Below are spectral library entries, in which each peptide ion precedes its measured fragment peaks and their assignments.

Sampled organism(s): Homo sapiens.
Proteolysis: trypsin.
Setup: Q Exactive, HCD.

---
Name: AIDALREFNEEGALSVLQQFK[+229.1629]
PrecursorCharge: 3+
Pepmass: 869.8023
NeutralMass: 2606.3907
data:
- {mz: 120.081, intensity: 11, assignment: "imm. F"}
- {mz: 157.133, intensity: 27, assignment: "a2"}
- {mz: 183.113, intensity: 8}
- {mz: 185.128, intensity: 14, assignment: "b2"}
- {mz: 230.170, intensity: 36, assignment: "cleaved tag"}
- {mz: 240.098, intensity: 8}
- {mz: 242.150, intensity: 17, assignment: "int(LQ)"}
- {mz: 248.180, intensity: 7}
- {mz: 300.155, intensity: 19, assignment: "b3"}
- {mz: 371.192, intensity: 12, assignment: "b4"}
- {mz: 376.275, intensity: 93, assignment: "y1"}
- {mz: 381.228, intensity: 8}
- {mz: 523.344, intensity: 100, assignment: "y2"}
- {mz: 633.392, intensity: 7, assignment: "y3-H2O"}
- {mz: 634.375, intensity: 23, assignment: "y3-NH3"}
- {mz: 640.377, intensity: 9, assignment: "b6"}
- {mz: 651.402, intensity: 59, assignment: "y3"}
- {mz: 664.808, intensity: 8, assignment: "b12-NH3++"}
- {mz: 673.321, intensity: 9, assignment: "b12++"}
- {mz: 761.450, intensity: 8, assignment: "y4-H2O"}
- {mz: 762.435, intensity: 32, assignment: "y4-NH3"}
- {mz: 777.395, intensity: 8}
- {mz: 779.461, intensity: 49, assignment: "y4"}
- {mz: 892.544, intensity: 42, assignment: "y5"}
- {mz: 916.489, intensity: 14, assignment: "b8"}
- {mz: 975.453, intensity: 12}
- {mz: 991.611, intensity: 11, assignment: "y6"}
- {mz: 1030.531, intensity: 19, assignment: "b9"}
- {mz: 1078.647, intensity: 14, assignment: "y7"}
- {mz: 1104.487, intensity: 7}
- {mz: 1131.582, intensity: 8, assignment: "a10"}
- {mz: 1159.573, intensity: 20, assignment: "b10"}
- {mz: 1161.512, intensity: 13}
- {mz: 1288.614, intensity: 19, assignment: "b11"}
- {mz: 1345.636, intensity: 18, assignment: "b12"}
- {mz: 1388.681, intensity: 22, assignment: "a13"}
- {mz: 1416.674, intensity: 32, assignment: "b13"}
- {mz: 1501.761, intensity: 14}
- {mz: 1598.778, intensity: 13, assignment: "b15-H2O"}
- {mz: 1687.864, intensity: 10}
Probability correct: 0.99